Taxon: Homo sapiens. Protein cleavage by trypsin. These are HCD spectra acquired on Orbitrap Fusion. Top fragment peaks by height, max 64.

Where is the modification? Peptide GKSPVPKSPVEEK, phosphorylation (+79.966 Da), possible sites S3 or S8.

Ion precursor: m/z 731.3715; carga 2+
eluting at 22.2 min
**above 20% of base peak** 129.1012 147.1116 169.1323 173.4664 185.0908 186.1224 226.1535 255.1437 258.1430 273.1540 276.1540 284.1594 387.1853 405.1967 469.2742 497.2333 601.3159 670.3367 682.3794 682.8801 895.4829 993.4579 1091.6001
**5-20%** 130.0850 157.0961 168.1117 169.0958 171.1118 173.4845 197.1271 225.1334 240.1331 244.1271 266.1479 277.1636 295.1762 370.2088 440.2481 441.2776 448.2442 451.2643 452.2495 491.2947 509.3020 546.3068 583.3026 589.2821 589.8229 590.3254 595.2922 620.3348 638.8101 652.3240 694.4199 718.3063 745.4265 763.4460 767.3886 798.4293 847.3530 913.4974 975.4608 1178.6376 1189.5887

Checked against b(3) at 273.1540, b(5) at 469.2742 and y(8) at 993.4579: S8 fits, no fit for S3. The site is S8: GKSPVPKS[Phospho]PVEEK.

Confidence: 0.99
Peaks accounted for: 147.1116 (y(1)), 276.1540 (y(2)), 405.1967 (y(3)), 601.3159 (y(5)), 993.4579 (y(8)), 497.2333 (y(8) 2+), 1189.5887 (y(10)), 595.2922 (y(10) 2+), 638.8101 (y(11) 2+), 186.1224 (b(2)), 273.1540 (b(3)), 370.2088 (b(4)), 469.2742 (b(5)), 694.4199 (b(7)), 129.1012 (y(1)-H2O), 130.0850 (y(1)-NH3), 258.1430 (y(2)-H2O), 387.1853 (y(3)-H2O), 583.3026 (y(5)-H2O), 670.3367 (y(6)-H3PO4), 798.4293 (y(7)-H3PO4), 895.4829 (y(8)-H3PO4), 448.2442 (y(8)-H3PO4 2+), 1091.6001 (y(10)-H3PO4), 546.3068 (y(10)-H3PO4 2+), 1178.6376 (y(11)-H3PO4), 589.8229 (y(11)-H3PO4 2+), 168.1117 (b(2)-H2O), 169.0958 (b(2)-NH3), 255.1437 (b(3)-H2O), 451.2643 (b(5)-H2O), 452.2495 (b(5)-NH3), 763.4460 (b(8)-H3PO4), 441.2776 (a(5)), 682.3794 (parent-H3PO4 2+), 157.0961 (internal-SP-CO), 169.1323 (internal-PV-CO), 185.0908 (internal-SP), 197.1271 (internal-PV), 226.1535 (internal-PK), 266.1479 (internal-SPV-H2O), 284.1594 (internal-SPV), 590.3254 (y(11)-H3PO4 2+ isotope), 682.8801 (parent-H3PO4 2+ isotope)